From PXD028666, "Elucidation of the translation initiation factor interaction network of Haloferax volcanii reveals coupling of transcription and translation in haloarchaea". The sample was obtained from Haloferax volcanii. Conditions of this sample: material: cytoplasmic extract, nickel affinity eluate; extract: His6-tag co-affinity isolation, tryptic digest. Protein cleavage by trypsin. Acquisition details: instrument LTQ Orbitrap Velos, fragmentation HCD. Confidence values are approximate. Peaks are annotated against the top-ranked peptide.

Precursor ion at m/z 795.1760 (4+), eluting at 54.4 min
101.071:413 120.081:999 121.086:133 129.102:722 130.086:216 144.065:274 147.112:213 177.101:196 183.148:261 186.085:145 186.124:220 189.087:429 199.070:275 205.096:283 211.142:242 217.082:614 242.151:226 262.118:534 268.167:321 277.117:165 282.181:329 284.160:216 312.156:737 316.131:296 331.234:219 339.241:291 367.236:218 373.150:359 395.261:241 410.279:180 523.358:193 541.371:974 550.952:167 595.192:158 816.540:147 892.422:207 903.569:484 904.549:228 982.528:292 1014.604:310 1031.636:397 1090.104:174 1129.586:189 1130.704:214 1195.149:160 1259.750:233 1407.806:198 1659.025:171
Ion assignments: 147.112 y1 +K; 331.234 y3 +AL; 541.371 y5 +PL; 816.540 y7 +FK; 903.569 y8 +S; 1031.636 y9 +Q; 1130.704 y10 +V; 1259.750 y11 +E; 217.082 b2 +DT; 129.102 y1-H2O; 130.086 y1-NH3; 1014.604 y9-NH3; 199.070 b2-H2O; 312.156 b3-H2O; 189.087 a2; 177.101 int GF-CO; 186.124 int GK; 205.096 int GF; 242.151 int IQ; 262.118 int GFG; 268.167 int PLG; 277.117 int FE; 282.181 int APL; 339.241 int KPL; 367.236 int PLGV; 410.279 int KPLA; 101.071 imm(Q); 120.081 imm(F)
Rank 1: DTIQGFGAPLGVGKESDVFEVQSFKPLALK
Confidence in the match: probable, 90%
Mods: none
Intensity explained: 71%
Bonds covered: 9 of 29
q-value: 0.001
Neutral mass: 3176.675 Da
Stretches of unproven order: D1-T2, I3-F19, F24-K25, P26-L27, A28-L29